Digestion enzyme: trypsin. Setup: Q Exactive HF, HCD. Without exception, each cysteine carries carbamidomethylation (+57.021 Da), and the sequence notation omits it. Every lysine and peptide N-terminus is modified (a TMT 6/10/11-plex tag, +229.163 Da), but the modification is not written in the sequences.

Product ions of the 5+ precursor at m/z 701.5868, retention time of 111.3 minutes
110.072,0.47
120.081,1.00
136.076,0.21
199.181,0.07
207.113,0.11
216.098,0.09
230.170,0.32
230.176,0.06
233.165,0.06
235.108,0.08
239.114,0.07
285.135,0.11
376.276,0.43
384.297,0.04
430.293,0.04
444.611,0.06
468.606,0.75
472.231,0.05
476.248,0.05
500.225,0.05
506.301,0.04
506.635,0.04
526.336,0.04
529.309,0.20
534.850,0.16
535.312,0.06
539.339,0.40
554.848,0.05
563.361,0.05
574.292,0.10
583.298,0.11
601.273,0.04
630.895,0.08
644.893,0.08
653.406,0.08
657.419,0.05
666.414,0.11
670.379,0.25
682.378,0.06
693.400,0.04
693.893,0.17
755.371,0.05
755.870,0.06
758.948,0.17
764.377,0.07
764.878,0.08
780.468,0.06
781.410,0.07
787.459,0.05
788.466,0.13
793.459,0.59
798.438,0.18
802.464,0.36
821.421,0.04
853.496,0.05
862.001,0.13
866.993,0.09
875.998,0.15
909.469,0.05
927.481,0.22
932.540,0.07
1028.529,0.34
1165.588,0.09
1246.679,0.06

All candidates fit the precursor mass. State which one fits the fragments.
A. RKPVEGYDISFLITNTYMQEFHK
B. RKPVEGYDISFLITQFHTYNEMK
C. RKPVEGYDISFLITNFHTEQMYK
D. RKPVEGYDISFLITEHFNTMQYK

C
Matching b and y ions: 13 for A, 13 for B, 20 for C and 15 for D.

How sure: almost certain
Ion assignments: 110.072 = imm(H), 120.081 = imm(F), 136.076 = imm(Y), 207.113 = internal-SF-CO, 216.098 = internal-TN, 230.170 = intact tag, 235.108 = internal-SF, 239.114 = internal-HT, 285.135 = internal-FH, 376.276 = y1, 468.606 = b8+++, 476.248 = internal-ITNF, 500.225 = internal-TNFH, 506.301 = b9+++, 506.635 = b9+++ iso1, 526.336 = b5-NH3++, 534.850 = b5++, 535.312 = b10+++, 539.339 = y2, 554.848 = b6-NH3++, 563.361 = b6++, 574.292 = y7-H2O++, 583.298 = y7++, 644.893 = b7++, 670.379 = y3, 693.400 = b14+++, 693.893 = b8-NH3++, 755.371 = y10-H2O++, 755.870 = y10-NH3++, 758.948 = b9++, 764.377 = y10++, 764.878 = y10++ iso1, 781.410 = y4-NH3, 793.459 = b10-H2O++, 798.438 = y4, 802.464 = b10++, 866.993 = b11-H2O++, 875.998 = b11++, 909.469 = y5-H2O, 927.481 = y5, 932.540 = b12++, 1028.529 = y6, 1165.588 = y7